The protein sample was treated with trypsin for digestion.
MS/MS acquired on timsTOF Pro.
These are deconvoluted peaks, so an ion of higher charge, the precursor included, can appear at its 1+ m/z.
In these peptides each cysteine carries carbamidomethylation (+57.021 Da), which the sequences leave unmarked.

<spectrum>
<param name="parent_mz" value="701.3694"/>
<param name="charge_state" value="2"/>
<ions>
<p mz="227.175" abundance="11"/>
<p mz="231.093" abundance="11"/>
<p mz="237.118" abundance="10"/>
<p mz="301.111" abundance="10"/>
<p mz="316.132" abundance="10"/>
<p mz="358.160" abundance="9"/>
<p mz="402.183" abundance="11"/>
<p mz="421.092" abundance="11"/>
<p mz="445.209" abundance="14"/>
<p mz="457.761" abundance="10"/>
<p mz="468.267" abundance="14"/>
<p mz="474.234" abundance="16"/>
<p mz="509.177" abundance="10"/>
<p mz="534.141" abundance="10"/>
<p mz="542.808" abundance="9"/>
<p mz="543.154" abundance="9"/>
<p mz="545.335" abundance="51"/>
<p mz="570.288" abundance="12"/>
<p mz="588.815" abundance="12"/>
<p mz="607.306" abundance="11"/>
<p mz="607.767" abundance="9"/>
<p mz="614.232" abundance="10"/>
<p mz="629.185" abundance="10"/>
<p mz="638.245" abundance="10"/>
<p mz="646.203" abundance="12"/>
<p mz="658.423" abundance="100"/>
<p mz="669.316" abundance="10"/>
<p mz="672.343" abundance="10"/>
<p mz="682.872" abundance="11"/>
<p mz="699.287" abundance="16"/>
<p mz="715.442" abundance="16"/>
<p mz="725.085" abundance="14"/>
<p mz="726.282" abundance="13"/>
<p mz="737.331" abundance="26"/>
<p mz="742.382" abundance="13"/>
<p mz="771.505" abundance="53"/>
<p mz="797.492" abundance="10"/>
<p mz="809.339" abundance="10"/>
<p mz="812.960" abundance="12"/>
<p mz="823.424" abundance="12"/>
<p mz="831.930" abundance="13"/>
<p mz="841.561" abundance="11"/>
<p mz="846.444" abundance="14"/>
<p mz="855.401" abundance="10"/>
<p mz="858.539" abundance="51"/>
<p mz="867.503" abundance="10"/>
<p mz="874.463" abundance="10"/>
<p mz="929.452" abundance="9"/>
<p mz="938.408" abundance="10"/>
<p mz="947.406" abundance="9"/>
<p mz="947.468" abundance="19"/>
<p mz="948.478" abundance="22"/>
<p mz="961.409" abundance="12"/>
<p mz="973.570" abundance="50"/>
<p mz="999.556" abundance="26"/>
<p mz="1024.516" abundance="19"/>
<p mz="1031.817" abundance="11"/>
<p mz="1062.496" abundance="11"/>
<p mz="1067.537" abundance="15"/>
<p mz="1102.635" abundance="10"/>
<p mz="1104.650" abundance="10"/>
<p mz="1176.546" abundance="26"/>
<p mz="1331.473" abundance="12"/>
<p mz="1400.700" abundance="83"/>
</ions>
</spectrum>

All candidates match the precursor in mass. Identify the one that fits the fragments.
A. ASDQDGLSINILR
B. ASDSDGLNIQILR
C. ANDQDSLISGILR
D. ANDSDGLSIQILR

Candidate C, ANDQDSLISGILR. Matched b and y ions stand at 1 for A, 0 for B, 6 for C and 1 for D.

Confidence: near certain, 99%
Ion assignments:
658.423  y_6+
771.505  y_7+
858.539  y_8+
545.335  y_5+
973.570  y_9+
301.111  b_3+
542.808  y_10-NH3++